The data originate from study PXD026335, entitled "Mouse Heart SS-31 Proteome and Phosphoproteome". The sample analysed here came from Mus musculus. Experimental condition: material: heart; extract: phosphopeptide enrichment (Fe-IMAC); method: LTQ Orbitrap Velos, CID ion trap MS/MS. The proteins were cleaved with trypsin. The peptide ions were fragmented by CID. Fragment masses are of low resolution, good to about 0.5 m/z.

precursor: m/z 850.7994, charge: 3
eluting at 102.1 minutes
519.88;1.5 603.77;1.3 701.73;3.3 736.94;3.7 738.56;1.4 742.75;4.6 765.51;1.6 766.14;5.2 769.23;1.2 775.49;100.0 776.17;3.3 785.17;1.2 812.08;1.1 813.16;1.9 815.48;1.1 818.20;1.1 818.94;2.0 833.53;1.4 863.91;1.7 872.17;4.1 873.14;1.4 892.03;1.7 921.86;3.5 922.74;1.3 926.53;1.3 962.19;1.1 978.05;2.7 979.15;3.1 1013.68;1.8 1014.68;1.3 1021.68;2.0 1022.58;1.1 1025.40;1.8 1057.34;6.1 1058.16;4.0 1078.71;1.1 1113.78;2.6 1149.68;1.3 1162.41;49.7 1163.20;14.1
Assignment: NLPISALVNVGAPVS[Phospho]PAQAGLPTRK - 0.98
Chemical formula: C110H189N32O35P; Monoisotopic mass: 2549.3731 Da; Mass error: +1.3 ppm; Intensity explained: 72%; Bonds covered: 7 of 24; Protein: Nascent polypeptide-associated complex subunit alpha, muscle-specific form (Naca, P70670); Observed mass: 2549.376 Da; Stretches of unproven order: N1-L2, P3-I4, S5-A6, N9-V10, G11-A12, P13-K25
Assignments: 701.73 [y13++], 872.17 [y17++], 921.86 [y18++], 978.05 [y19++], 1057.34 [y21++], 1162.41 [y23++], 775.49 [y23+++], 1021.68 [b10], 766.14 [y16-H3PO4++], 1022.58 [b10 13C]